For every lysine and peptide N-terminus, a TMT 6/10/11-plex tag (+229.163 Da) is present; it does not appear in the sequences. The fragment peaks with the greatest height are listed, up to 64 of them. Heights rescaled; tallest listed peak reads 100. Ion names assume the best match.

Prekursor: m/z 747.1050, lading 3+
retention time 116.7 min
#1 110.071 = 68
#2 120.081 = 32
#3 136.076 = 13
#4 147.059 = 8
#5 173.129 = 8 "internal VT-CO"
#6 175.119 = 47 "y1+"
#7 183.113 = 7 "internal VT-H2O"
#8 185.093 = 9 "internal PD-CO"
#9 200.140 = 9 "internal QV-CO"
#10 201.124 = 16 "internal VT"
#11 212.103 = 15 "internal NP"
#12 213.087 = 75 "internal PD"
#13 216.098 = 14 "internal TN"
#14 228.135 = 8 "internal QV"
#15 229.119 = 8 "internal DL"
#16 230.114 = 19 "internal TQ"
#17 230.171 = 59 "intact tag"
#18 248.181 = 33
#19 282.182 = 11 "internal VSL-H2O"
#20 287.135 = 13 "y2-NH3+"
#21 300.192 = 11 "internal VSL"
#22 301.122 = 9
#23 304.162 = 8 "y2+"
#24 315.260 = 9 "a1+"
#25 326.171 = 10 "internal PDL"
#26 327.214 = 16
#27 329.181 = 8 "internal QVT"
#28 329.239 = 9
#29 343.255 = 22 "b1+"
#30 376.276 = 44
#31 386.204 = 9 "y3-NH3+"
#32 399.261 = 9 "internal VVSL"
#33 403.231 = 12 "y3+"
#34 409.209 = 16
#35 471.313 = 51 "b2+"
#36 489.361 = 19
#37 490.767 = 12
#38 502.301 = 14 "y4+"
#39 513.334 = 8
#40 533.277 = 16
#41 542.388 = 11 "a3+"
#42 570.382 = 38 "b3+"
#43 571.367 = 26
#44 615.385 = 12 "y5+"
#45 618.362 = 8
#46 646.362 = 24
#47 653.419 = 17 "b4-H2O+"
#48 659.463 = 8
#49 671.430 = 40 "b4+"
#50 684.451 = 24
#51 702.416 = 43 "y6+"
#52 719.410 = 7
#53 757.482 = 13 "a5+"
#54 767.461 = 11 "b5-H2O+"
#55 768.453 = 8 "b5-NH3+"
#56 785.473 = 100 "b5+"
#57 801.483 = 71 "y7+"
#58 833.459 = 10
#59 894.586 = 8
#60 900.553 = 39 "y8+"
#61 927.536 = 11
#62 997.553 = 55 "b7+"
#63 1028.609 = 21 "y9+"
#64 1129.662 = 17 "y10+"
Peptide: LQVTNPDLTQVVSLVVER
ID confidence: secure
Not ruled out: none close
Mods: only the fixed ones; Chemical formula: C96[13C]4H172N25[15N]O31; Precursor mass error: +6.5 ppm; Intensity explained: 69%; Taxon: Homo sapiens; Neutral mass: 2238.293 Da; Residues the ladder does not order: P6-D7

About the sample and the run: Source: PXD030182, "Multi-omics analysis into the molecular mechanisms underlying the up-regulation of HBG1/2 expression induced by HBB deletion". Origin (species): Homo sapiens. Sample details: strain: HUDEP2; material: cells; mixed conditions: wild type and HBB knockout. Cleavage enzyme: trypsin. Fragment spectra were generated by HCD and measured on LTQ Orbitrap.